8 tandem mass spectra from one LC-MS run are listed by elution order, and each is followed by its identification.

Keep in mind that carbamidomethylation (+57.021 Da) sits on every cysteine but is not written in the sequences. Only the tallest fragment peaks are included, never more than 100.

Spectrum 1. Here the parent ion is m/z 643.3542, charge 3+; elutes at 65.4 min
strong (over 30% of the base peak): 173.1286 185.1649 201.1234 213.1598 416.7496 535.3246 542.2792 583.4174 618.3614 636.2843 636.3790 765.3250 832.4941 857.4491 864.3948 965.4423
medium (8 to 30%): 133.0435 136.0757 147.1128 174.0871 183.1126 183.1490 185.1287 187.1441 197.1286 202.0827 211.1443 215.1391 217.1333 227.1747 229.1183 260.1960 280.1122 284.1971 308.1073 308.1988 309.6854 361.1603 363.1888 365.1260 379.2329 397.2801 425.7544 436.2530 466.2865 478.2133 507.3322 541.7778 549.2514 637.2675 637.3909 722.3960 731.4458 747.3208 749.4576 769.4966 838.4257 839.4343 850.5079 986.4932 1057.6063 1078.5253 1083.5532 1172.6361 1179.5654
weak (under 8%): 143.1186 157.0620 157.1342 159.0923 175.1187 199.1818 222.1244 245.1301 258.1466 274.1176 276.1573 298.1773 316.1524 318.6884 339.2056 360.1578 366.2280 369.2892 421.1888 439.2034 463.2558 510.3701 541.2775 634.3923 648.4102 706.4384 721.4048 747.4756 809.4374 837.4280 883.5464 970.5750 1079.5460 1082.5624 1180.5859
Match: VIPPLAGVTITVESADSEK via the M+2 peak (confidence 99%)
Calculated mass: 1925.0357 Da
Protein's organism: Psylliodes chrysocephalus
Peak identities:
- 147.1128: y1
- 185.1649: a2
- 213.1598: b2
- 258.1466: y2-H2O
- 276.1573: y2
- 308.1988: internal-IPP
- 316.1524: internal-VES
- 339.2056: internal-PLAG
- 363.1888: y3
- 379.2329: internal-PPLA
- 436.2530: internal-PPLAG
- 478.2133: y4
- 535.3246: internal-PPLAGV
- 549.2514: y5
- 636.2843: y6
- 648.4102: b7
- 747.3208: y7-H2O
- 747.4756: b8
- 765.3250: y7
- 857.4491: y17++
- 864.3948: y8
- 965.4423: y9
- 1078.5253: y10
- 1179.5654: y11

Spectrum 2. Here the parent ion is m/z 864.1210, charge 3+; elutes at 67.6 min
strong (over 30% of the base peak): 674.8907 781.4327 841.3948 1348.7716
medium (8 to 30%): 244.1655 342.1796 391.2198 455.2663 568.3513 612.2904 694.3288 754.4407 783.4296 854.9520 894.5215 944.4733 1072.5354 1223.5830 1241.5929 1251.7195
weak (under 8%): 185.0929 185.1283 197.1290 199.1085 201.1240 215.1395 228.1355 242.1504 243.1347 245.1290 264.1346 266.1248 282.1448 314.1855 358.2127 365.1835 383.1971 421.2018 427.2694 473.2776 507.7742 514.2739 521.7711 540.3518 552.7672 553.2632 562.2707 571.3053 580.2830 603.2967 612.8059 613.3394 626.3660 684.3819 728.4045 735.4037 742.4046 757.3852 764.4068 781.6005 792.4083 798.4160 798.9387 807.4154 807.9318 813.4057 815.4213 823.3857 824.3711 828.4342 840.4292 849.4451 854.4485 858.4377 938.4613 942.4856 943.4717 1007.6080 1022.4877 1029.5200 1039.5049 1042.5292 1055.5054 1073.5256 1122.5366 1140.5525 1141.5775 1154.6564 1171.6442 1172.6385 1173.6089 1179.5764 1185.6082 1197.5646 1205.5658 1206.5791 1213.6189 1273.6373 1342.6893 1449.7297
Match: HQNSINFPTTTPPFLIPAVGQGPR via the M+1 peak (confidence 99%)
Calculated mass: 2588.3500 Da
Protein's organism: Psylliodes chrysocephalus
Peak identities:
- 199.1085: internal-PT
- 201.1240: internal-SI
- 228.1355: internal-IN
- 245.1290: internal-FP
- 266.1248: b2
- 342.1796: internal-PPF
- 358.2127: internal-PFL
- 391.2198: y8++
- 421.2018: b7++
- 455.2663: internal-PPFL
- 514.2739: y5
- 562.2707: b5-H2O
- 568.3513: internal-PPFLI
- 580.2830: b5
- 612.2904: b11-H2O++
- 613.3394: y6
- 626.3660: y12++
- 674.8907: y13++
- 684.3819: y7
- 694.3288: b6
- 764.4068: y8-NH3
- 781.4327: y8
- 813.4057: a7
- 823.3857: b7-H2O
- 824.3711: b7-NH3
- 841.3948: b7
- 894.5215: y9
- 938.4613: b8
- 1007.6080: y10
- 1039.5049: b9
- 1122.5366: b10-H2O
- 1140.5525: b10
- 1154.6564: y11
- 1223.5830: b11-H2O
- 1241.5929: b11
- 1251.7195: y12
- 1348.7716: y13

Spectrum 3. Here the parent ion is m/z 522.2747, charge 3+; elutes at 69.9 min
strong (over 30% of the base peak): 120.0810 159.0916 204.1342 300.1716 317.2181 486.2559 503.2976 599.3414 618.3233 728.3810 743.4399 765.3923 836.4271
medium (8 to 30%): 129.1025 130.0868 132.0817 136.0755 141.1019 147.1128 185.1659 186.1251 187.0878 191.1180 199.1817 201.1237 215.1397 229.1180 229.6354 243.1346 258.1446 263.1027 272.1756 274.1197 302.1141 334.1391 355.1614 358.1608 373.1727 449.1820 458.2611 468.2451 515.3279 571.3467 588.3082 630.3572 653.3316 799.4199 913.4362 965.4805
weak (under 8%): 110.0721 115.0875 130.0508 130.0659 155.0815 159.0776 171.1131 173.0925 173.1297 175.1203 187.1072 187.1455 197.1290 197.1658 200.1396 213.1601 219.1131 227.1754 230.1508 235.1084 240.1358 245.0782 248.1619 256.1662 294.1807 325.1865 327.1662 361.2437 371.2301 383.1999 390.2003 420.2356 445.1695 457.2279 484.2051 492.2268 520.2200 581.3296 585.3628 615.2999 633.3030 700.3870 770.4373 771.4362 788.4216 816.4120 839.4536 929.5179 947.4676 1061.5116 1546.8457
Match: KEDILEAFDWIGK via the M+1 peak (confidence 99%)
Calculated mass: 1562.7981 Da
Protein's organism: Psylliodes chrysocephalus
Peak identities:
- 120.0810: immonium F
- 129.1025: y1-H2O
- 130.0868: y1-NH3
- 147.1128: y1
- 159.0916: immonium W
- 171.1131: internal-IG
- 186.1251: y2-H2O
- 187.0878: b3++
- 187.1072: y2-NH3
- 191.1180: internal-AF-CO
- 199.1817: internal-IL-CO
- 201.1237: internal-DI-CO
- 204.1342: y2
- 215.1397: internal-LE-CO
- 219.1131: internal-AF
- 227.1754: internal-IL
- 229.1180: internal-DI
- 230.1508: a2
- 235.1084: internal-FD-CO
- 240.1358: b2-H2O
- 243.1346: internal-LE
- 245.0782: internal-ED
- 258.1446: b2
- 263.1027: internal-FD
- 274.1197: internal-DW-CO
- 300.1716: b5++
- 302.1141: internal-DW
- 317.2181: y3
- 334.1391: internal-AFD
- 355.1614: b3-H2O
- 358.1608: internal-EDI
- 373.1727: b3
- 383.1999: y6++
- 449.1820: internal-FDW
- 458.2611: a4
- 468.2451: b4-H2O
- 486.2559: b4
- 503.2976: y4
- 520.2200: internal-AFDW
- 571.3467: a5
- 581.3296: b5-H2O
- 599.3414: b5
- 615.2999: b10-H2O++
- 618.3233: y5
- 700.3870: a6
- 728.3810: b6
- 765.3923: y6
- 799.4199: b7
- 836.4271: y7
- 947.4676: y8-H2O
- 965.4805: y8
- 1061.5116: b9

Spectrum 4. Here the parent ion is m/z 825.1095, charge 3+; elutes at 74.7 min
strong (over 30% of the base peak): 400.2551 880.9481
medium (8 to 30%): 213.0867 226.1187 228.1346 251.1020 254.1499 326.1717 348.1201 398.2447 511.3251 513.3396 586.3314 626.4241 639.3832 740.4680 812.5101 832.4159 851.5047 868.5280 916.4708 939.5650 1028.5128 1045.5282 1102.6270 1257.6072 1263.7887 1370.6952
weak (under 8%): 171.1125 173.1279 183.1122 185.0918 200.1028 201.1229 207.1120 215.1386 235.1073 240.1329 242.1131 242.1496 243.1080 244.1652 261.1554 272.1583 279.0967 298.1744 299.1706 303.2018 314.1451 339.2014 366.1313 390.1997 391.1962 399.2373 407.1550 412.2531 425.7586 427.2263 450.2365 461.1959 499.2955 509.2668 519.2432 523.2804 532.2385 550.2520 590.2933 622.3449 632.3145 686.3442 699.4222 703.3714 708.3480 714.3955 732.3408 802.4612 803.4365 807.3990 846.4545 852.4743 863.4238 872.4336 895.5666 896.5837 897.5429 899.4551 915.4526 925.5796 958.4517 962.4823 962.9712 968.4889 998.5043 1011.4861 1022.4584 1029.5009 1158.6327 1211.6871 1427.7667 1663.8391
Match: VGLQLQYNEPDIYAQNILPGVK via the M+1 peak (confidence 99%)
Calculated mass: 2471.3060 Da
Protein's organism: Psylliodes chrysocephalus
Peak identities:
- 171.1125: internal-GL
- 185.0918: internal-PD-CO
- 200.1028: internal-AQ
- 207.1120: internal-YA-CO
- 213.0867: internal-PD
- 228.1346: internal-NI
- 235.1073: internal-YA
- 242.1496: internal-LQ
- 243.1080: internal-QN
- 254.1499: internal-PGV
- 299.1706: internal-GLQ
- 303.2018: y3
- 314.1451: internal-AQN
- 326.1717: internal-PDI
- 398.2447: b4
- 400.2551: y4
- 407.1550: internal-YNE
- 412.2531: internal-GLQL
- 511.3251: b5
- 513.3396: y5
- 626.4241: y6
- 639.3832: b6
- 714.3955: y13++
- 740.4680: y7
- 851.5047: y8-NH3
- 868.5280: y8
- 899.4551: b8-NH3
- 939.5650: y9
- 1028.5128: b9-NH3
- 1045.5282: b9
- 1102.6270: y10
- 1158.6327: y20++
- 1257.6072: b11
- 1370.6952: b12

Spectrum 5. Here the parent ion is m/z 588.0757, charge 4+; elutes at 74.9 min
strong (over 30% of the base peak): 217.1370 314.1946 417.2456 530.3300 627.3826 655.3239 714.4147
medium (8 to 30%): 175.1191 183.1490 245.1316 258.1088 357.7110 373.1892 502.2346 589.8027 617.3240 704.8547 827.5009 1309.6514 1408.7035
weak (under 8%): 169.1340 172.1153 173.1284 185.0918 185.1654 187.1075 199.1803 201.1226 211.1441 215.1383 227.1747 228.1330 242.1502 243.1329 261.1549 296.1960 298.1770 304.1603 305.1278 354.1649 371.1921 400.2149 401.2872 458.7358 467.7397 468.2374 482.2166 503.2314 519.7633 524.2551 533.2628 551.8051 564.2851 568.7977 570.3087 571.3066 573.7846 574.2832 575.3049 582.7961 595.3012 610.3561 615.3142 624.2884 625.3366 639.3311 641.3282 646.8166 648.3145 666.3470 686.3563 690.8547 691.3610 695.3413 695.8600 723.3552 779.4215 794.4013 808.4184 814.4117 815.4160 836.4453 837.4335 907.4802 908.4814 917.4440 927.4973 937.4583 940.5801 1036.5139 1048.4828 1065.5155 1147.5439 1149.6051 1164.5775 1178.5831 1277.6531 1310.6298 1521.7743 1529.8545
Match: MLQELAQIHNMVIISPILER via the M+1 peak (confidence 99%)
Calculated mass: 2347.2756 Da
Protein's organism: Psylliodes chrysocephalus
Peak identities:
- 173.1284: internal-IS-CO
- 175.1191: y1
- 183.1490: internal-PI-CO
- 185.0918: internal-SP
- 199.1803: internal-II-CO
- 201.1226: internal-IS
- 211.1441: internal-PI
- 215.1383: internal-EL-CO
- 217.1370: a2
- 227.1747: internal-II
- 242.1502: internal-LQ
- 243.1329: internal-EL
- 245.1316: b2
- 258.1088: internal-QE
- 298.1770: internal-ISP
- 304.1603: y2
- 314.1946: y5++
- 357.7110: y6++
- 371.1921: internal-LQE
- 373.1892: b3
- 400.2149: y3-NH3
- 417.2456: y3
- 482.2166: internal-HNMV
- 502.2346: b4
- 530.3300: y4
- 589.8027: b10++
- 610.3561: y5-NH3
- 615.3142: b5
- 627.3826: y5
- 646.8166: b11-NH3++
- 655.3239: b11++
- 686.3563: b6
- 695.8600: b12-H2O++
- 704.8547: b12++
- 714.4147: y6
- 814.4117: b7
- 815.4160: b7 13C
- 827.5009: y7
- 927.4973: b8
- 940.5801: y8
- 1309.6514: b11
- 1408.7035: b12
- 1521.7743: b13

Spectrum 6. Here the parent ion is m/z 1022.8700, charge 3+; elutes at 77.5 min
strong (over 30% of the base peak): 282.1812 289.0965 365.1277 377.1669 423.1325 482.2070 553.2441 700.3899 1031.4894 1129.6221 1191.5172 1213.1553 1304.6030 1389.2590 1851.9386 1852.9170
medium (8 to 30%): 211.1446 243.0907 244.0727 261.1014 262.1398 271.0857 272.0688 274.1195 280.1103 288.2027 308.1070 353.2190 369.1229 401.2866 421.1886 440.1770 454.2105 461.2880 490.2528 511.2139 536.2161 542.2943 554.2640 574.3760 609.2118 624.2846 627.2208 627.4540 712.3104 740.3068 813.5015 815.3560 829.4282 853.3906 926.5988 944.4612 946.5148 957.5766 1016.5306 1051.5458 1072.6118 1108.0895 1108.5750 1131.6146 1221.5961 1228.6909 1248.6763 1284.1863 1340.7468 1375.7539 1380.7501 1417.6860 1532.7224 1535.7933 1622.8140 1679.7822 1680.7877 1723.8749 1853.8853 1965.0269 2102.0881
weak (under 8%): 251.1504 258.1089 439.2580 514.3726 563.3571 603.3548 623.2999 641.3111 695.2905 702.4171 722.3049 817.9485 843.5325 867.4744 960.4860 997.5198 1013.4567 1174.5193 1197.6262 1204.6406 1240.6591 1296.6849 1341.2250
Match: QCPLAAPIIHLGATSCFVGDNTDLIILR via the M+1 peak (confidence 99%)
Calculated mass: 3064.5838 Da
Protein's organism: Psylliodes chrysocephalus
Peak identities:
- 211.1446: internal-PL
- 251.1504: internal-IH
- 261.1014: a2
- 271.0857: b2-H2O
- 272.0688: b2-NH3
- 280.1103: internal-CF-CO
- 282.1812: internal-PLA
- 288.2027: y2
- 289.0965: b2
- 308.1070: internal-CF
- 353.2190: internal-PLAA
- 369.1229: b3-NH3
- 401.2866: y3
- 461.2880: internal-PIIH
- 482.2070: b4-NH3
- 514.3726: y4
- 542.2943: b10-H2O++
- 553.2441: b5-NH3
- 563.3571: internal-PLAAPI
- 574.3760: internal-PIIHL
- 623.2999: b6-H2O
- 624.2846: b6-NH3
- 627.4540: y5
- 641.3111: b6
- 843.5325: y7
- 946.5148: b9-H2O
- 957.5766: y8
- 960.4860: b18-NH3++
- 997.5198: b19++
- 1016.5306: precursor-H2O+++
- 1051.5458: y19++
- 1072.6118: y9
- 1108.0895: y20++
- 1129.6221: y10
- 1197.6262: b11-NH3
- 1204.6406: y22-NH3++
- 1213.1553: y22++
- 1228.6909: y11
- 1248.6763: y23++
- 1284.1863: y24++
- 1340.7468: y25++
- 1375.7539: y12
- 1380.7501: y26-NH3++
- 1389.2590: y26++
- 1535.7933: y13
- 1622.8140: y14
- 1723.8749: y15
- 1851.9386: y17
- 1965.0269: y18
- 2102.0881: y19

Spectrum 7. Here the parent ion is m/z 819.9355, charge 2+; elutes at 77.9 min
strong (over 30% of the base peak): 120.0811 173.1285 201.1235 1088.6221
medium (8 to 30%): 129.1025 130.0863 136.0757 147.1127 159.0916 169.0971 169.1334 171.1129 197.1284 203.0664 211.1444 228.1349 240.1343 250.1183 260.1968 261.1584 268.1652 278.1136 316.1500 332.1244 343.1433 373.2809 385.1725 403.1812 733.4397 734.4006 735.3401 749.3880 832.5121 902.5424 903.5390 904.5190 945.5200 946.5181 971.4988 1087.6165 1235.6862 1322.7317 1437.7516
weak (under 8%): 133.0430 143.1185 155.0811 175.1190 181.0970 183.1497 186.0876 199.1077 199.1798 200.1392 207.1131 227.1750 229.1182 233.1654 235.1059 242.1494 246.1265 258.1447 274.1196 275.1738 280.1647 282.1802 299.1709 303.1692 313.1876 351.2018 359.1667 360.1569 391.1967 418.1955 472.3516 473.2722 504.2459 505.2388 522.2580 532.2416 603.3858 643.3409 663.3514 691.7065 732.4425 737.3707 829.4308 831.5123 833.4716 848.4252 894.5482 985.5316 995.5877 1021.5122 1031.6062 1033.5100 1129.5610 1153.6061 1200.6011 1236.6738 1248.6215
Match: SIDSFGQAVEMVLIK via the M+2 peak (confidence 99%)
Calculated mass: 1635.8542 Da
Protein's organism: Psylliodes chrysocephalus
Peak identities:
- 120.0811: immonium F
- 129.1025: y1-H2O
- 130.0863: y1-NH3
- 147.1127: y1
- 173.1285: a2
- 201.1235: b2
- 260.1968: y2
- 299.1709: internal-QAV
- 316.1500: b3
- 360.1569: internal-VEM
- 373.2809: y3
- 385.1725: b4-H2O
- 403.1812: b4
- 472.3516: y4
- 532.2416: b5-H2O
- 603.3858: y5
- 732.4425: y6
- 733.4397: y6 13C
- 735.3401: b7
- 831.5123: y7
- 832.5121: y7 13C
- 902.5424: y8
- 903.5390: y8 13C
- 1087.6165: y10
- 1088.6221: y10 13C

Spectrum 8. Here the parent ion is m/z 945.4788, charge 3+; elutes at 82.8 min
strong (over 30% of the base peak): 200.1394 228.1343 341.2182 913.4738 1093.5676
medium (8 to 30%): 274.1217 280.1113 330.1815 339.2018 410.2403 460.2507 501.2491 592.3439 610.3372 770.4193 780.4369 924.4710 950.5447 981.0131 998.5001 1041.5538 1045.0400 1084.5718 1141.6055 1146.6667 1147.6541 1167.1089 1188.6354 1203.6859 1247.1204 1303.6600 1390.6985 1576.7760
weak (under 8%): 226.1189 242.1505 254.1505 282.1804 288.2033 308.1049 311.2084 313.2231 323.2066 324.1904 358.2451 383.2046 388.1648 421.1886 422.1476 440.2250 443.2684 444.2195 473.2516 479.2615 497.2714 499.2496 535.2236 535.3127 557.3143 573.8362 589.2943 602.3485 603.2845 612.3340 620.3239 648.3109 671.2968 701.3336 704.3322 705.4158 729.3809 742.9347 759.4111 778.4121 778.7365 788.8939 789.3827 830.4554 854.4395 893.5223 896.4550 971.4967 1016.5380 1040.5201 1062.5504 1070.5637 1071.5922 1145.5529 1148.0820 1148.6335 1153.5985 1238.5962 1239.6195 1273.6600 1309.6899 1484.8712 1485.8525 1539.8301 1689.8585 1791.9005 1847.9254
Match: NLLCFPGALGTIWSDFKPQVEGLDR via the M+1 peak (confidence 99%)
Calculated mass: 2832.4269 Da
Protein's organism: Psylliodes chrysocephalus
Peak identities:
- 200.1394: a2
- 226.1189: internal-PQ
- 228.1343: b2
- 242.1505: internal-GAL
- 274.1217: internal-LC
- 280.1113: internal-CF-CO
- 308.1049: internal-CF
- 313.2231: a3
- 323.2066: b3-H2O
- 324.1904: b3-NH3
- 339.2018: internal-PGAL
- 341.2182: b3
- 421.1886: internal-LCF
- 460.2507: y4
- 473.2516: a4
- 497.2714: internal-PGALGT
- 501.2491: b4
- 589.2943: y5
- 620.3239: a5
- 648.3109: b5
- 788.8939: y13++
- 896.4550: y8-NH3
- 913.4738: y8
- 924.4710: y16++
- 981.0131: y17++
- 1016.5380: y18++
- 1045.0400: y19++
- 1084.5718: y20-H2O++
- 1093.5676: y20++
- 1167.1089: y21++
- 1188.6354: y10
- 1238.5962: y22-NH3++
- 1247.1204: y22++
- 1303.6600: y11
- 1390.6985: y12
- 1576.7760: y13
- 1689.8585: y14
- 1847.9254: y16

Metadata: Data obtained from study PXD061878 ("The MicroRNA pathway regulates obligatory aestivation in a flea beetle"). The sample analysed here came from Psylliodes chrysocephalus. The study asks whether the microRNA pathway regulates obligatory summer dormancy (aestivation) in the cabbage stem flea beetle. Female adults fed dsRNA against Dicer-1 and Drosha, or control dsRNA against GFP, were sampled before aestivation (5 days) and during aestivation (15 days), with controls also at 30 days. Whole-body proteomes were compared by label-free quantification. Recorded for this sample: material: whole body, adult females (pool of 4). For digestion, trypsin was used. The instrument was Q Exactive, and the fragmentation method was HCD.